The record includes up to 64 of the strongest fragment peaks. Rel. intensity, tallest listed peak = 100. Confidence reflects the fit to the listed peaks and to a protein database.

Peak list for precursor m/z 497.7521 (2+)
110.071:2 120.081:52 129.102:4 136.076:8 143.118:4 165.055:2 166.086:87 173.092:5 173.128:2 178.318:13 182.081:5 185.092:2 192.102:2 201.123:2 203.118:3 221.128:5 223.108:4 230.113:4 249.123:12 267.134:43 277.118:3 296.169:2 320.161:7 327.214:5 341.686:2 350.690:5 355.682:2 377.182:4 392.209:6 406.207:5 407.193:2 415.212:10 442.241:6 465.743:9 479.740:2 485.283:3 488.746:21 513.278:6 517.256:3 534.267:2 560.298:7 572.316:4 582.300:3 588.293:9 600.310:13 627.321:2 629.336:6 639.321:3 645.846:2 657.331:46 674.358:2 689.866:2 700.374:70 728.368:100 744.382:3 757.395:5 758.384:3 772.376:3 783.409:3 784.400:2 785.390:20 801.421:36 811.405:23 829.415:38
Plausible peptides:
1. GLRDASGATF	near certain
Molecular formula: C42H67N13O15
Monoisotopic mass: 993.4880 Da
Error: +1.7 ppm
Bond coverage: 7 of 9
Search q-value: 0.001
Measured neutral mass: 993.490 Da
Termini: one end was not made by the enzyme
Fragment matches:
110.071 2 ?
120.081 52 imm F
129.102 4 ?
136.076 8 ?
143.118 4 a2
165.055 2 ?
166.086 87 y1
173.092 5 AT internal
173.128 2 ?
178.318 13 ?
182.081 5 ?
185.092 2 ?
192.102 2 ?
201.123 2 ?
203.118 3 ?
221.128 5 ?
223.108 4 ?
230.113 4 GAT internal
249.123 12 y2-18
267.134 43 y2
277.118 3 ?
296.169 2 ?
320.161 7 y3-18
327.214 5 b3
341.686 2 ?
350.690 5 ?
355.682 2 b8-18^2
377.182 4 y4-18
392.209 6 ?
406.207 5 b9-18^2
407.193 2 ?
415.212 10 b9^2
442.241 6 b4
465.743 9 ?
479.740 2 ?
485.283 3 a5
488.746 21 p-18^2
513.278 6 b5
517.256 3 ?
534.267 2 ?
560.298 7 ?
572.316 4 a6
582.300 3 b6-18
588.293 9 ?
600.310 13 b6
627.321 2 ?
629.336 6 a7
639.321 3 b7-18
645.846 2 ?
657.331 46 b7
674.358 2 ?
689.866 2 ?
700.374 70 a8
728.368 100 b8
744.382 3 ?
757.395 5 ?
758.384 3 ?
772.376 3 ?
783.409 3 ?
784.400 2 ?
785.390 20 ?
801.421 36 a9
811.405 23 b9-18
829.415 38 b9

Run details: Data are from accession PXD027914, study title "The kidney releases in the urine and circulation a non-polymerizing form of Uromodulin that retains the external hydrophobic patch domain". The sample was sourced from Homo sapiens. Recorded for this sample: method: Orbitrap Fusion Lumos, chymotrypsin digest, EThcD. For digestion, chymotrypsin was used. Dissociation method: HCD.